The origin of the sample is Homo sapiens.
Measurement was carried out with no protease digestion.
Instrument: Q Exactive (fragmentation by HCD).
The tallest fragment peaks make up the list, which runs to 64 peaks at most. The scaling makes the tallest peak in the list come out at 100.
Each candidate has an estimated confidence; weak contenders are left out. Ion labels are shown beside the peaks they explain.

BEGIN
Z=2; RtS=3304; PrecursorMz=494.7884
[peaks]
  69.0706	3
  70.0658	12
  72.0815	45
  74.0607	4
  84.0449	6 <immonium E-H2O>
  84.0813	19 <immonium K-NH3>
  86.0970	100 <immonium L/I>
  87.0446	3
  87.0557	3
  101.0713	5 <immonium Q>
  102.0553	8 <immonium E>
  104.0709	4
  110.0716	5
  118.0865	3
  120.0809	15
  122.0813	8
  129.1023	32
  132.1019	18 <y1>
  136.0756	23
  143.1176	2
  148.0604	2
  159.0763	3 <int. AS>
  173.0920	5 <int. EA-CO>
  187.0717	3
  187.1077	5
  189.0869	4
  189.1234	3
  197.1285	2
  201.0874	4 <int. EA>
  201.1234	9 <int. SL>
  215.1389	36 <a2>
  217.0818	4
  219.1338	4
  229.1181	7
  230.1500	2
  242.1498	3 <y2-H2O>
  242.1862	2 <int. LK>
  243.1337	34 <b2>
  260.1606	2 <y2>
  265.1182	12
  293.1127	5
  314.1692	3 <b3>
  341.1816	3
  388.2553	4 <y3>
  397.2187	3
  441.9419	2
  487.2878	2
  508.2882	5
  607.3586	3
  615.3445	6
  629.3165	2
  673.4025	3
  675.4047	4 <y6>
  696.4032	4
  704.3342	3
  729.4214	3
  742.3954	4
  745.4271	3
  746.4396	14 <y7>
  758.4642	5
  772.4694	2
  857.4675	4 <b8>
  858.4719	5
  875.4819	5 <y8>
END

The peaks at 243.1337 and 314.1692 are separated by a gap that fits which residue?
The two peaks differ by 71.0355; this matches alanine (A), residue mass 71.0371.

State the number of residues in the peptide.
It has 9 residues.

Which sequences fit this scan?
{"IEASSLKQL": 0.95}

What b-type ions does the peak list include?
b2, b3 and b8.

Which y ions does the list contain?
y1, y2, y3, y6, y7 and y8.

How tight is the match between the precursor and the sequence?
Theory gives m/z 494.7873; the error is then +2.2 ppm.